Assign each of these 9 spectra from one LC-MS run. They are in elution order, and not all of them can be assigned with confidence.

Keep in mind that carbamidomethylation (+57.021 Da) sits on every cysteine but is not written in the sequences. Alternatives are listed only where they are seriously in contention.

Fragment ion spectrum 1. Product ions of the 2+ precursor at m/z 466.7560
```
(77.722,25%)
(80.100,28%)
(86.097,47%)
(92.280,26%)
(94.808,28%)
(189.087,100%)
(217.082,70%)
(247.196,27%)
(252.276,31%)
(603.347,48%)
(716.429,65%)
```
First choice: SEIDNVKK
Certainty: weak
Peak labels:
```
(77.722,25%) <?>
(80.100,28%) <?>
(86.097,47%) <L/I immonium>
(92.280,26%) <?>
(94.808,28%) <?>
(189.087,100%) <a_2>
(217.082,70%) <b_2>
(247.196,27%) <?>
(252.276,31%) <?>
(603.347,48%) <y_5>
(716.429,65%) <y_6>
```

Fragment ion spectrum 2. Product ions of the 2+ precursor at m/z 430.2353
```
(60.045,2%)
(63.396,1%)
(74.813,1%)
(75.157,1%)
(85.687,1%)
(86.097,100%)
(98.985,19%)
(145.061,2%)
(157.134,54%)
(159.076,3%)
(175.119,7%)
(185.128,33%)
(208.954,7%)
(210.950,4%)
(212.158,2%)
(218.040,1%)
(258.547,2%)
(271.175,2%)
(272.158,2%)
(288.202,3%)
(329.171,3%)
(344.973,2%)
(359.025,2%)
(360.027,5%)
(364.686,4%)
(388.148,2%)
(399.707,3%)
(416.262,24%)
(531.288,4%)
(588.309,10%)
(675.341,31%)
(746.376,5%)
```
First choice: LASGDGALR
Certainty: very strong
PTMs: none
Formula: C35H62N12O13
Mass error: +0.1 ppm
Explained intensity: 84%
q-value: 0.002
Order not shown by the fragments: G6-A7
Peak labels:
```
(60.045,2%) <S immonium>
(63.396,1%) <?>
(74.813,1%) <?>
(75.157,1%) <?>
(85.687,1%) <?>
(86.097,100%) <L/I immonium>
(98.985,19%) <?>
(145.061,2%) <internal SG>
(157.134,54%) <a_2>
(159.076,3%) <internal AS>
(175.119,7%) <y_1>
(185.128,33%) <b_2>
(208.954,7%) <?>
(210.950,4%) <?>
(212.158,2%) <?>
(218.040,1%) <?>
(258.547,2%) <?>
(271.175,2%) <y_2-NH3>
(272.158,2%) <b_3>
(288.202,3%) <y_2>
(329.171,3%) <y_7-H2O²⁺>
(344.973,2%) <?>
(359.025,2%) <?>
(360.027,5%) <?>
(364.686,4%) <y_8-H2O²⁺>
(388.148,2%) <?>
(399.707,3%) <?>
(416.262,24%) <y_4>
(531.288,4%) <y_5>
(588.309,10%) <y_6>
(675.341,31%) <y_7>
(746.376,5%) <y_8>
```

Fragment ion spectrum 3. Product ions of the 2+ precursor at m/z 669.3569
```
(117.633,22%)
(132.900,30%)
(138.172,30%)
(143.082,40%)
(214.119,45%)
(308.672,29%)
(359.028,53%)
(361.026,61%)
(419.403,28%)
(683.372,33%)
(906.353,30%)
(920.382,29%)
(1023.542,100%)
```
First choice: AAATPATAPAAEAPK
Certainty: strong
PTMs: none
Formula: C58H96N16O20
Mass error: +0.4 ppm
Explained intensity: 41%
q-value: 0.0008
Order not shown by the fragments: P5-A8, P9-K15
Peak labels:
```
(117.633,22%) <?>
(132.900,30%) <?>
(138.172,30%) <?>
(143.082,40%) <b_2>
(214.119,45%) <b_3>
(308.672,29%) <?>
(359.028,53%) <?>
(361.026,61%) <?>
(419.403,28%) <?>
(683.372,33%) <y_7>
(906.353,30%) <?>
(920.382,29%) <?>
(1023.542,100%) <y_11>
```

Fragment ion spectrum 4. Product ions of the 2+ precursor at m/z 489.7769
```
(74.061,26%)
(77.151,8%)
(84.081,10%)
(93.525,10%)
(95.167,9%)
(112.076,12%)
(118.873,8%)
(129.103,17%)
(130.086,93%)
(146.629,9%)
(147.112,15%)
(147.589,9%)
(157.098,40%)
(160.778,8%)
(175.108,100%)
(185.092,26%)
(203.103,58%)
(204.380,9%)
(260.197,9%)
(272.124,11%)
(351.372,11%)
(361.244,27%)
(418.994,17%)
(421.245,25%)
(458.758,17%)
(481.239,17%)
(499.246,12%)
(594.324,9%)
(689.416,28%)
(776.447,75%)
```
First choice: TTSGGTLTIK
Certainty: strong
PTMs: none
Formula: C41H75N11O16
Mass error: -0.1 ppm
Explained intensity: 68%
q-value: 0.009
Order not shown by the fragments: G4-L7
Peak labels:
```
(74.061,26%) <a_1>
(77.151,8%) <?>
(84.081,10%) <K-NH3 immonium>
(93.525,10%) <?>
(95.167,9%) <?>
(112.076,12%) <?>
(118.873,8%) <?>
(129.103,17%) <y_1-H2O>
(130.086,93%) <y_1-NH3>
(146.629,9%) <?>
(147.112,15%) <y_1>
(147.589,9%) <?>
(157.098,40%) <?>
(160.778,8%) <?>
(175.108,100%) <a_2>
(185.092,26%) <b_2-H2O>
(203.103,58%) <b_2>
(204.380,9%) <?>
(260.197,9%) <y_2>
(272.124,11%) <b_3-H2O>
(351.372,11%) <?>
(361.244,27%) <y_3>
(418.994,17%) <?>
(421.245,25%) <?>
(458.758,17%) <?>
(481.239,17%) <?>
(499.246,12%) <?>
(594.324,9%) <?>
(689.416,28%) <y_7>
(776.447,75%) <y_8>
```

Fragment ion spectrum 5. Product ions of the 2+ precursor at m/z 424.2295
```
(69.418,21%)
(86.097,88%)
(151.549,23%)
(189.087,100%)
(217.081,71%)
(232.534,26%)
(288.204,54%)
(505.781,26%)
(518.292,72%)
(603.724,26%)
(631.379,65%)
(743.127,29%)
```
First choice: SEITELR
Certainty: moderate
Peak labels:
```
(69.418,21%) <?>
(86.097,88%) <L/I immonium>
(151.549,23%) <?>
(189.087,100%) <a_2>
(217.081,71%) <b_2>
(232.534,26%) <?>
(288.204,54%) <y_2>
(505.781,26%) <?>
(518.292,72%) <y_4>
(603.724,26%) <?>
(631.379,65%) <y_5>
(743.127,29%) <?>
```

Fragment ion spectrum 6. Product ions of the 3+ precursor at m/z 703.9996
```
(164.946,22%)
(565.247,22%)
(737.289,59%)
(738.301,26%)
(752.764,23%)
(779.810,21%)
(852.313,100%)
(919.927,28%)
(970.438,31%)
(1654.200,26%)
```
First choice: GITGTSRPVEFLDGDETCR
Certainty: strong
PTMs: only the fixed ones
Formula: C87H140N26O33S
Mass error: -1.3 ppm
Explained intensity: 67%
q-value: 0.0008
Order not shown by the fragments: G1-I2, G4-L12, G14-D15, E16-R19
Peak labels:
```
(164.946,22%) <?>
(565.247,22%) <y_4>
(737.289,59%) <y_6>
(738.301,26%) <?>
(752.764,23%) <?>
(779.810,21%) <?>
(852.313,100%) <y_7>
(919.927,28%) <y_16²⁺>
(970.438,31%) <y_17²⁺>
(1654.200,26%) <?>
```

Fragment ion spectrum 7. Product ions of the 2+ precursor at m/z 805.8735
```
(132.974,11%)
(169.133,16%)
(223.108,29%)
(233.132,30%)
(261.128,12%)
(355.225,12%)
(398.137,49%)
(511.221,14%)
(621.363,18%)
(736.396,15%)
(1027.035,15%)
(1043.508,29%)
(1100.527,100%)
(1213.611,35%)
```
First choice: SYM[+15.9949]IGGSYDFEVVK
Certainty: strong
PTMs: oxidation on M3
Formula: C73H107N15O24S
Mass error: -0.6 ppm
Explained intensity: 86%
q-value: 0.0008
Order not shown by the fragments: S1-M3, G6-Y8, F10-K14
Peak labels:
```
(132.974,11%) <?>
(169.133,16%) <?>
(223.108,29%) <a_2>
(233.132,30%) <internal M[+15.9949]I-CO>
(261.128,12%) <internal M[+15.9949]I>
(355.225,12%) <?>
(398.137,49%) <b_3>
(511.221,14%) <b_4>
(621.363,18%) <y_5>
(736.396,15%) <y_6>
(1027.035,15%) <?>
(1043.508,29%) <y_9>
(1100.527,100%) <y_10>
(1213.611,35%) <y_11>
```

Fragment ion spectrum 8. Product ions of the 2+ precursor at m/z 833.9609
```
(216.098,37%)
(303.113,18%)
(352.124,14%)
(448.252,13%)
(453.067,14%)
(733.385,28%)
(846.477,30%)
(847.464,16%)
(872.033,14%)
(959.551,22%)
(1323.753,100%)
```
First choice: SQQPGPILLATDLSAR
Certainty: strong
PTMs: none
Formula: C72H123N21O24
Mass error: +1.4 ppm
Explained intensity: 71%
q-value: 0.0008
Order not shown by the fragments: S1-Q2, P4-I7, A10-R16
Peak labels:
```
(216.098,37%) <b_2>
(303.113,18%) <?>
(352.124,14%) <?>
(448.252,13%) <?>
(453.067,14%) <?>
(733.385,28%) <y_7>
(846.477,30%) <y_8>
(847.464,16%) <?>
(872.033,14%) <?>
(959.551,22%) <y_9>
(1323.753,100%) <y_13>
```

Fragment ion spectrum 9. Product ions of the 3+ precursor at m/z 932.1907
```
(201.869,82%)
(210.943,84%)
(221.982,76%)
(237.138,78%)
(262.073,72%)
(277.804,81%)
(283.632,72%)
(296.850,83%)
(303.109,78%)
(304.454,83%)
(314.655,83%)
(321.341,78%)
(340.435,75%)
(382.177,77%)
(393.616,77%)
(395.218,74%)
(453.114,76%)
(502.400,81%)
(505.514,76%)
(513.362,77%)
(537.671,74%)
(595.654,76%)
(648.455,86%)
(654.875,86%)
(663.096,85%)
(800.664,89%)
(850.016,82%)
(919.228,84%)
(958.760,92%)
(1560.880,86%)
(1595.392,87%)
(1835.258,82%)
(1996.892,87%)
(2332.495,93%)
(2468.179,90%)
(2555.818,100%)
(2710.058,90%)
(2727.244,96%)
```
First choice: not identified

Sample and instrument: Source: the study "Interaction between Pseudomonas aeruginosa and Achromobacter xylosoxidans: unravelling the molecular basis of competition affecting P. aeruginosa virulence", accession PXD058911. Organisms in this study: Pseudomonas aeruginosa and Achromobacter xylosoxidans. Cleavage enzyme: trypsin. Instrument = Q Exactive HF.